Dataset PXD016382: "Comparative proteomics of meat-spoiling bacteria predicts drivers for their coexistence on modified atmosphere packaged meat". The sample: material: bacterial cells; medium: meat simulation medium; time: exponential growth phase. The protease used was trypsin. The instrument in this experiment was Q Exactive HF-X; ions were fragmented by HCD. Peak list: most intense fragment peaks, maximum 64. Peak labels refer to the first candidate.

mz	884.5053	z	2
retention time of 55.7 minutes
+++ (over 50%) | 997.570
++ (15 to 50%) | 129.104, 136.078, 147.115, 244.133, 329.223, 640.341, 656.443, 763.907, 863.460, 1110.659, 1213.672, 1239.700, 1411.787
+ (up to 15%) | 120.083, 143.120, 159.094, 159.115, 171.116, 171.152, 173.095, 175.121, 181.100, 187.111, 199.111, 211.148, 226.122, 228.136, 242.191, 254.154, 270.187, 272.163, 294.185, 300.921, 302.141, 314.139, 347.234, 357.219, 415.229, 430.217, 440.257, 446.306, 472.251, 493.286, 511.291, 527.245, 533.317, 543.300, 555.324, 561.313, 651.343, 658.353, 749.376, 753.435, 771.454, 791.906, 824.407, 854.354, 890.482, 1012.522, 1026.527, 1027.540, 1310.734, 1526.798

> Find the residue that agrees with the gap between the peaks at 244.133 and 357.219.
Delta = 113.086; match: leucine or isoleucine (L/I) (residue mass 113.084).

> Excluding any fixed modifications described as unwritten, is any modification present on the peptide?
No, nothing to report.

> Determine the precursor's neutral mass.
Neutral mass: 1766.996 Da; formula: (m/z − 1.00728) × 2.

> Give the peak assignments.
y(1) at 147.115, y(3) at 347.234, y(4) at 446.306, y(6) at 656.443, y(9) at 997.570, y(10) at 1110.659, y(11) at 1239.700, y(12) at 1310.734, y(13) at 1411.787, b(2) at 187.111, b(3) at 244.133, b(4) at 357.219, b(7) at 658.353, y(1)-18 at 129.104, y(3)-18 at 329.223, b(3)-18 at 226.122, b(5)-18 at 440.257, b(6)-18 at 511.291, b(7)-18 at 640.341, a(2) at 159.115, internal GI-28 at 143.120, internal GI at 171.116, internal TA at 173.095, internal LP at 211.148, internal GIT-18 at 254.154, internal VGI at 270.187, internal GIT at 272.163, internal TAE at 302.141, internal PEDPIV at 651.343

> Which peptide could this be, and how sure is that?
  SVGITAELPEDPIVTVK, 99%

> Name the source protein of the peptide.
FeS cluster biogenesis domain-containing protein (BTBSAS_10157, A0A1D2K8N2, Brochothrix thermosphacta), residues 42 to 58.

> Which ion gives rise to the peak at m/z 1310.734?
Identity of m/z 1310.734: y(12) - the last 12 residues (AELPEDPIVTVK), charge 1+.